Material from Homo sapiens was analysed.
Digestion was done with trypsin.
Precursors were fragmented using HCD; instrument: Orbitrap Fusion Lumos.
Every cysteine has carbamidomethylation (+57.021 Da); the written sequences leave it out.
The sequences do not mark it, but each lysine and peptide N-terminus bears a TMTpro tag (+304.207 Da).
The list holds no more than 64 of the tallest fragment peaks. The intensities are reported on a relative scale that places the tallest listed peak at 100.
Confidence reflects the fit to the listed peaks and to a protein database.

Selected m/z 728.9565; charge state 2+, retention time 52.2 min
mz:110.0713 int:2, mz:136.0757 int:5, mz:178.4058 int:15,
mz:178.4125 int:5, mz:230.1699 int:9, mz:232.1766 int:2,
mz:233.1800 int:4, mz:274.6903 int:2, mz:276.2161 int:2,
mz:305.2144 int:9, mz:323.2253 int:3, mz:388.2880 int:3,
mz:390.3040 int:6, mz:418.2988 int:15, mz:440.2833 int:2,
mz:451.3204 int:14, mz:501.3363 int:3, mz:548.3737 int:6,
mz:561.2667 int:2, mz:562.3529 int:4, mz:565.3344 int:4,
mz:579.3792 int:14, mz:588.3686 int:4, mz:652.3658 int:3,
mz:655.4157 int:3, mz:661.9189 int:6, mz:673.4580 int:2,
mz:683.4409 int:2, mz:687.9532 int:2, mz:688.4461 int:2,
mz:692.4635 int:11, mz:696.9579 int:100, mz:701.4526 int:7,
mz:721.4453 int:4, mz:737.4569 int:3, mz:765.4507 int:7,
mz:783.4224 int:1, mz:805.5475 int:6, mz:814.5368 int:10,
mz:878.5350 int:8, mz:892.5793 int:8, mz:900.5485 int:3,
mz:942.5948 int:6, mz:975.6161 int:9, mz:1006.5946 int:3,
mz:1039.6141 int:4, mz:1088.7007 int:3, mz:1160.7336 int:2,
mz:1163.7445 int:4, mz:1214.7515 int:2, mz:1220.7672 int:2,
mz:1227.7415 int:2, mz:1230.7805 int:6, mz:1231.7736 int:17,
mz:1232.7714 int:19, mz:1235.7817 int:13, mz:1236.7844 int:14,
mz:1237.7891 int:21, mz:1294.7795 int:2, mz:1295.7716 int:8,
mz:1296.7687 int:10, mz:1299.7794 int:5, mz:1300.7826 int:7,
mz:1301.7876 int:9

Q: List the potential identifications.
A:
  LM(ox)SLIQK | firm

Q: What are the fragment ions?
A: cleaved tag = 305.21 | a1 = 390.30 | b1 = 418.30 | y1 = 451.32 | b2-CH4SO = 501.34 | y2-NH3 = 562.35 | b2 = 565.33 | y2 = 579.38 | b3-CH4SO = 588.37 | b3 = 652.37 | y3 = 692.46 | prec-CH4SO²⁺ = 696.96 | b4-CH4SO = 701.45 | a4 = 737.46 | b4 = 765.45 | y4 = 805.55 | b5-CH4SO = 814.54 | b5 = 878.54 | y5 = 892.58 | b6-CH4SO = 942.59 | y6-CH4SO = 975.62 | b6 = 1006.59 | y6 = 1039.61

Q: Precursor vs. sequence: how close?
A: The error is +0.3 ppm, given a calculated m/z of 728.9563.